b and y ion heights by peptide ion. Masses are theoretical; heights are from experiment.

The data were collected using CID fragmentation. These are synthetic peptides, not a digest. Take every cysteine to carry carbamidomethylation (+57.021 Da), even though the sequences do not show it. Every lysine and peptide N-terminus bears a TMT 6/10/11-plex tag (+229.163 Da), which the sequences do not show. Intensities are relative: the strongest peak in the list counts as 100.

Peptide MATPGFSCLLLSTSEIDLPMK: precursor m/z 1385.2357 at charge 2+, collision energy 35
<peaks>
432.248/10 [b2]
507.316/5 [y2]
533.295/30 [b3]
604.369/91 [y3]
675.363/5 [y10++]
687.370/5 [b5]
717.453/100 [y4]
832.480/22 [y5]
834.438/15 [b6]
921.470/7 [b7]
945.564/14 [y6]
1042.054/1 [y16++]
1070.565/1 [y17++]
1074.607/9 [y7]
1081.501/9 [b8]
1161.639/19 [y8]
1169.615/2 [y19++]
1194.585/20 [b9]
1205.134/2 [y20++]
1262.686/20 [y9]
1307.669/44 [b10]
1349.718/42 [y10]
1420.753/33 [b11]
1462.802/21 [y11]
1507.785/10 [b12]
1575.886/9 [y12]
1608.833/3 [b13]
1688.971/4 [y13]
1695.865/2 [b14]
1824.907/7 [b15]
1849.001/3 [y14]
1936.033/4 [y15]
1937.991/14 [b16]
</peaks>

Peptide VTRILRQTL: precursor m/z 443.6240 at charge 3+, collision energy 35
<peaks>
293.697/62 [b3++]
329.239/25 [b1]
372.242/100 [y6++]
430.286/25 [b2]
484.832/50 [b6++]
500.817/12 [y8++]
586.387/75 [b3]
599.385/12 [b8++]
630.393/25 [y5]
743.477/25 [y6]
</peaks>

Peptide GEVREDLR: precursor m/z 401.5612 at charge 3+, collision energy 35
<peaks>
175.119/2 [y1]
288.203/62 [y2]
336.206/2 [b4++]
394.225/25 [y6++]
416.234/25 [b2]
458.240/73 [b6++]
458.746/100 [y7++]
515.303/4 [b3]
</peaks>

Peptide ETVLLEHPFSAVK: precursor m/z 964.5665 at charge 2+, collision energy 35
<peaks>
359.213/8 [b1]
376.276/67 [y1]
460.260/12 [b2]
475.344/8 [y2]
546.381/6 [y3]
559.329/23 [b3]
633.413/14 [y4]
648.363/3 [b9++]
672.413/44 [b4]
685.406/3 [y10++]
727.398/2 [b11++]
780.482/11 [y5]
785.497/41 [b5]
877.534/100 [y6]
914.540/75 [b6]
1014.593/33 [y7]
1051.599/41 [b7]
1143.636/27 [y8]
1256.720/19 [y9]
1295.720/3 [b9]
1369.804/11 [y10]
1382.752/2 [b10]
1453.789/2 [b11]
1468.873/3 [y11]
1552.857/9 [b12]
1569.920/5 [y12]
</peaks>